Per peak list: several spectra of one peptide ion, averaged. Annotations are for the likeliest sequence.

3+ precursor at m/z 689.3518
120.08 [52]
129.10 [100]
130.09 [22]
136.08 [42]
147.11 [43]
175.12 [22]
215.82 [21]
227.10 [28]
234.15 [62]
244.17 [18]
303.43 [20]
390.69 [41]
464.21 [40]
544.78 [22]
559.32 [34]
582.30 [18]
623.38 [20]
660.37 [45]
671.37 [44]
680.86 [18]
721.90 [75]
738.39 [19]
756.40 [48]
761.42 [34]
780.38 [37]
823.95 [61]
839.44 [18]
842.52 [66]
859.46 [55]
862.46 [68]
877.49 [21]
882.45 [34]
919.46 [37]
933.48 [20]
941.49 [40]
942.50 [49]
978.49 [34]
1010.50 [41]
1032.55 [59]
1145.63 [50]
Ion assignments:
  147.11 y1 +K
  559.32 y6
  761.42 y8 +TT
  862.46 y9 +T
  544.78 y11²⁺ +PE
  978.49 b9
  129.10 y1-H2O
  130.09 y1-NH3
  120.08 F immonium
Assignment: MKIGVMFGNPETTTGGNALK - good, 90%
Mods: none
Monoisotopic mass: 2065.0336 Da
Bonds covered: 5 of 19
Protein match: Protein RecA (recA, P0A7G6)
Organism: Escherichia coli

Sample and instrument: Species: Escherichia coli. The fragments were produced by HCD.